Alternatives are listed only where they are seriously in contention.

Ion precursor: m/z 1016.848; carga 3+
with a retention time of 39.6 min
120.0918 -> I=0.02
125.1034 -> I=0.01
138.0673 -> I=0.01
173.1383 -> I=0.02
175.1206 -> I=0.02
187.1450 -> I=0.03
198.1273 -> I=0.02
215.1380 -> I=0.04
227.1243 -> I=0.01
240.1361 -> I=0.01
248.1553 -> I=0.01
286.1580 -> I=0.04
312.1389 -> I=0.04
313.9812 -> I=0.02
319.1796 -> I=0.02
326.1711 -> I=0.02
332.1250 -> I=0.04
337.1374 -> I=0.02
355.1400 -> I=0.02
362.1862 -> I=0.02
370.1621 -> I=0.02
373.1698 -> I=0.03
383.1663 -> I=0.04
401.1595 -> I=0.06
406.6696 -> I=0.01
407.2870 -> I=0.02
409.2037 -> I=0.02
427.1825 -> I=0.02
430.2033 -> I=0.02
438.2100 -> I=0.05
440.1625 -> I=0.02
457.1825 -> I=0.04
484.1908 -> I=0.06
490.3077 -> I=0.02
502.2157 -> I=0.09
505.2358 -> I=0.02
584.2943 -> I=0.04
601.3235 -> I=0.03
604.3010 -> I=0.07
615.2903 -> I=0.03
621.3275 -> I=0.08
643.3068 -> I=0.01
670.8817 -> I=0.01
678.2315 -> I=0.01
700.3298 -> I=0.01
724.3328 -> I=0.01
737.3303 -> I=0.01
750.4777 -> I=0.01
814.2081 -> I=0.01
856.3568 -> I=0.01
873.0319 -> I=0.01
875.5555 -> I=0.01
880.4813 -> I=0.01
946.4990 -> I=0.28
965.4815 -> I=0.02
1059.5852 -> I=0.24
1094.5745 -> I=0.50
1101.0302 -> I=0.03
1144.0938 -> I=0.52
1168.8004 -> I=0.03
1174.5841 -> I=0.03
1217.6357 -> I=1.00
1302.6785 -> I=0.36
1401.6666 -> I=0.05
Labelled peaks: y1 +R (175.1206) | y5 (621.3275) | y8 +PVE (946.4990) | y9 +I (1059.5852) | y19^2 (1094.5745) | y20^2 +V (1144.0938) | y21^2 +F (1217.6357) | y23^2 +GL (1302.6785) | b2 +IT (215.1380) | b5 +DDG (502.2157) | b6 +L (615.2903) | b16^2 (880.4813) | y5-17 (604.3010) | b4-18 (427.1825) | a2 (187.1450) | internal DIP (326.1711)
Proposed sequence: ITDDGLFVTVVNSIERDDIPVEE[+14.0157]GFVR (confidence 35%)
Observed mass: 3047.522 Da

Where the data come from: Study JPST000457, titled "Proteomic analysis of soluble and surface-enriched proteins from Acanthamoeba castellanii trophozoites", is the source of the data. Trophozoite soluble and surface-enriched protein fractions separated by SDS-PAGE; excised bands in-gel digested; peptides analysed by nanoESI LC-MS/MS. The sample: organism: Acanthamoeba castellanii; material: trophozoite cells; method: SDS-PAGE gel bands, nanoESI LC-MS/MS. Protease for the digest: trypsin.